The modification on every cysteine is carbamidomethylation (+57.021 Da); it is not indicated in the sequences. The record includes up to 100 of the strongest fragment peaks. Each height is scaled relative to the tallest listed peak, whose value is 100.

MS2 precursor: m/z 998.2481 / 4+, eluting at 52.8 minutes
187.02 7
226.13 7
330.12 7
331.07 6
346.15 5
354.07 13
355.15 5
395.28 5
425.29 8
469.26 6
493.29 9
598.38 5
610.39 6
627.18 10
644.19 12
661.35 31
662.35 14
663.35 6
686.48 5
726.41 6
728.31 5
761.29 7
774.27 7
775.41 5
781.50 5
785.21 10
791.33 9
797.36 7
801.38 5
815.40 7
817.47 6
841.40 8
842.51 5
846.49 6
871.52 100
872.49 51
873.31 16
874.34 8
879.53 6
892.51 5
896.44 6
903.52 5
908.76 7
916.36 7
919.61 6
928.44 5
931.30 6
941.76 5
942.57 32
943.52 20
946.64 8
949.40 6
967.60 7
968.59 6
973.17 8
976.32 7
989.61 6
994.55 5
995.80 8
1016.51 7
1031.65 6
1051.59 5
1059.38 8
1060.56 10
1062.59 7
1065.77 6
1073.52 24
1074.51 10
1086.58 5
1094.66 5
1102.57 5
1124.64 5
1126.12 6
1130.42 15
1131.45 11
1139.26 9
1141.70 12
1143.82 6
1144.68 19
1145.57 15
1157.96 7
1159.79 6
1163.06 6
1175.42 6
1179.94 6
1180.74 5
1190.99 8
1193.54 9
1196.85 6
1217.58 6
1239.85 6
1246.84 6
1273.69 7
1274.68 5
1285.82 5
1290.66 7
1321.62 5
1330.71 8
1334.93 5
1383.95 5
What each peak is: y4 = 346.15 | y5 = 493.29 | y7 = 661.35 | y9 = 871.52 | y10 = 942.57 | y11 = 1073.52 | y12 = 1144.68 | b6 = 686.48 | b7 = 815.40 | b11 = 1217.58 | b8-H2O = 928.44 | y7 M+1 = 662.35 | y9 M+1 = 872.49 | y10 M+1 = 943.52 | y11 M+1 = 1074.51 | y12 M+1 = 1145.57
Sequences that fit:
1. VDKETLEMLASLGM[+15.9949]SDTLGISAVDPQQAMAPIPAFGGGR (95%)
Modifications: oxidation on M14; Chemical formula: C171H281N45O58S3; Calculated mass: 3988.9584 Da; Mass error: +1.2 ppm; Explained intensity: 38%; Bonds covered: 10 of 38; Protein: Small ribosomal subunit protein eS17z (RPS17A, P49205); Location: 98-136; Organism: Arabidopsis thaliana; Neutral mass: 3988.963 Da; Stretches of unproven order: V1-L6, M8-S11, L12-Q27, P31-I32, P33-A34, G36-R39

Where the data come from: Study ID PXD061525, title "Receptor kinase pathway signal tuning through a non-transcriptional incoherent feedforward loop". The sample under study is from Arabidopsis thaliana. Experimental condition: treatment: CLE45 peptide; material: roots; dose: 20 nM; time: 3 h treatment; extract: anti-GFP immunoprecipitate, gel lane 15-250 kDa. Proteolysis was carried out with trypsin. Instrument = Orbitrap Fusion. Fragments were measured at unit resolution, so match them within 0.5 m/z.